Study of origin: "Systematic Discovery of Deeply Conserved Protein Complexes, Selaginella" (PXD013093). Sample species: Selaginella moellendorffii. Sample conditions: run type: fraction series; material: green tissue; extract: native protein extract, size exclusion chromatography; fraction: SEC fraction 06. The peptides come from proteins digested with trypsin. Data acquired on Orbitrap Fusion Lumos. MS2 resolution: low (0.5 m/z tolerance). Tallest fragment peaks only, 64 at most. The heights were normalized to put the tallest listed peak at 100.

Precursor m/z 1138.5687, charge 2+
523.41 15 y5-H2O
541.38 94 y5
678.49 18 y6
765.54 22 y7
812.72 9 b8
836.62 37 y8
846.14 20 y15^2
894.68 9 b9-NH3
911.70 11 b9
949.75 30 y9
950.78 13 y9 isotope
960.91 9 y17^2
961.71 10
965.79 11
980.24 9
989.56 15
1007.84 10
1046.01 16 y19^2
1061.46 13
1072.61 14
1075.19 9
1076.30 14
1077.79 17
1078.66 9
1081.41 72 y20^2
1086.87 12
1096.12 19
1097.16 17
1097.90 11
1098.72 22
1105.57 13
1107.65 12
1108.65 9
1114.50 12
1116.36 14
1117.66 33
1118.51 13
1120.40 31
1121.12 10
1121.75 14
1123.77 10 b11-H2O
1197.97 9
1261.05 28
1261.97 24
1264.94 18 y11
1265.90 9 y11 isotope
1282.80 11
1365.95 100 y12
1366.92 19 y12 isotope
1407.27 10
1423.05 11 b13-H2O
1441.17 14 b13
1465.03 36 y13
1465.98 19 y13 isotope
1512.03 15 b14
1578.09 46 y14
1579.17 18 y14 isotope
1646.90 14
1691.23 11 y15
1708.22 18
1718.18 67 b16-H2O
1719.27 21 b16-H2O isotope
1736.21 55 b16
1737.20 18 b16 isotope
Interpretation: DAIGNDILVTEWLASHPPGDR, high
PTMs: none
Calculated mass: 2275.1233 Da
Mass error: -0.2 ppm
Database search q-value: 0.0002
Precursor neutral mass: 2275.123 Da
Residues whose order the peaks leave open: I3-G4, N5-D6, E11-W12, P17-R21